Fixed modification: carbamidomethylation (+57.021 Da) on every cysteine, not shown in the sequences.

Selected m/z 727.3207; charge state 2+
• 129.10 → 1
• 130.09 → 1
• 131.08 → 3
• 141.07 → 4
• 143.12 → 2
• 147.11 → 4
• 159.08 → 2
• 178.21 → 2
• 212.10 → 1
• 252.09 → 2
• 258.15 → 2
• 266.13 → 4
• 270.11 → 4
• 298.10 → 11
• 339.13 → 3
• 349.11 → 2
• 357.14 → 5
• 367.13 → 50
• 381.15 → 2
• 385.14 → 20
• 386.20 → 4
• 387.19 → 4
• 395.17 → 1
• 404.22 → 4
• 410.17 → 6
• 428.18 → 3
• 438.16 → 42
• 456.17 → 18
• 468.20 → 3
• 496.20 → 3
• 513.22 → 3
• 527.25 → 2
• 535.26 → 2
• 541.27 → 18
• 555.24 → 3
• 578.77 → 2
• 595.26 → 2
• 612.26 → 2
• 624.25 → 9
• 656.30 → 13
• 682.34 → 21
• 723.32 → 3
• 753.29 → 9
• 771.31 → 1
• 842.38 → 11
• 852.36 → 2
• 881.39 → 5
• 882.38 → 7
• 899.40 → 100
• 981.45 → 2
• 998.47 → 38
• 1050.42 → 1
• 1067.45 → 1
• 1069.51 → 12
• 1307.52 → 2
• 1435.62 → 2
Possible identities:
* [Gln->pyro-Glu]-QDASAVGWDHQEK 99%
Molecular formula: C62H88N18O23 | Bond coverage: 9 of 12 | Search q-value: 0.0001
Peak annotations: 147.11 = y1, 404.22 = y3, 541.27 = y4, 656.30 = y5, 842.38 = y6, 899.40 = y7, 998.47 = y8, 1069.51 = y9, 535.26 = y9++, 578.77 = y10++, 298.10 = b3, 385.14 = b4, 456.17 = b5, 555.24 = b6, 612.26 = b7, 1050.42 = b10, 1307.52 = b12, 129.10 = y1-H2O, 130.09 = y1-NH3, 258.15 = y2-H2O, 386.20 = y3-H2O, 387.19 = y3-NH3, 881.39 = y7-H2O, 882.38 = y7-NH3, 981.45 = y8-NH3, 367.13 = b4-H2O, 438.16 = b5-H2O, 270.11 = a3, 357.14 = a4, 428.18 = a5, 527.25 = a6, 131.08 = internal AS-CO, 141.07 = internal AS-H2O, 159.08 = internal AS, 266.13 = internal HQ, 381.15 = internal DHQ, 395.17 = internal HQE, 496.20 = internal GWDH

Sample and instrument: Species listed for the study: Spodoptera frugiperda and Trichoplusia ni. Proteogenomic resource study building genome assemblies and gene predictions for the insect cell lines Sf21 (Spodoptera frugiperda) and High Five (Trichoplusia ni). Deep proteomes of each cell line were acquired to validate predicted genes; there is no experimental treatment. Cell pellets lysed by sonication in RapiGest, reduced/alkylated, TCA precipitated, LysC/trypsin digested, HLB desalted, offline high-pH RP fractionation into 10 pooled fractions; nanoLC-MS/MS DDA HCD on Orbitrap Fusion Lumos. Sample details: strain: High Five; material: cells; extract: tryptic peptides, high pH reversed-phase prefractionated; method: MaxQuant Andromeda peak list, HCD FTMS. enzyme=trypsin. The software merged each recognised isotope cluster into one peak at charge 1.